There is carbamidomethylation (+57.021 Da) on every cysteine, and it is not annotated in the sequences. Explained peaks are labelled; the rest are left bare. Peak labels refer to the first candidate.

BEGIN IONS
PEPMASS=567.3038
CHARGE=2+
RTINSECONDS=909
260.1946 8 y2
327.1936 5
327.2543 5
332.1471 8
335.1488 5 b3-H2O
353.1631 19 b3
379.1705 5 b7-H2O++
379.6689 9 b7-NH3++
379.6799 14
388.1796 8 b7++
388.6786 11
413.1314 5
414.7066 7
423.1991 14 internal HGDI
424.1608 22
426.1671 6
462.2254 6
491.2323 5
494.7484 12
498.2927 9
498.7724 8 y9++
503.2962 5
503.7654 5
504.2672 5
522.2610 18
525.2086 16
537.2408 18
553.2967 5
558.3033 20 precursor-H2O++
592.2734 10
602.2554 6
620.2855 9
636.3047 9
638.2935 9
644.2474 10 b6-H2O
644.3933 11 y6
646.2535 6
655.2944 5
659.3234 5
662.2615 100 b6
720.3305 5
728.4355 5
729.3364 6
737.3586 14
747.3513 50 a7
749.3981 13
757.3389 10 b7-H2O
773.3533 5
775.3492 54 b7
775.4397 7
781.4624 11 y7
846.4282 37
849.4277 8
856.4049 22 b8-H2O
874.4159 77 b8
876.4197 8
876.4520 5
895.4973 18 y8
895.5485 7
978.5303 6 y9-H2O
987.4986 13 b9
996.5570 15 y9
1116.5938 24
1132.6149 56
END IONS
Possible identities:
1. HTNHGDIVIK, 99%
PTMs: none | Elemental formula: C49H80N16O15 | Monoisotopic mass: 1132.5989 Da | Mass error: -5.2 ppm | Explained intensity: 53% | Cleavages seen: 8 of 9 | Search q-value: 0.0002 | Order not fixed by the main ion series: G5-D6

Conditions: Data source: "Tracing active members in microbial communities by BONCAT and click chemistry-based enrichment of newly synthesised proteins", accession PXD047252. Organisms in this study: Saccharomyces cerevisiae and Escherichia coli str. K-12 substr. W3110. The sample: extract: newly synthesised protein eluate (amino acid-blocked streptavidin beads). The proteins underwent trypsin digestion. What were the spectra measured on? Bruker Daltonics timsTOF series.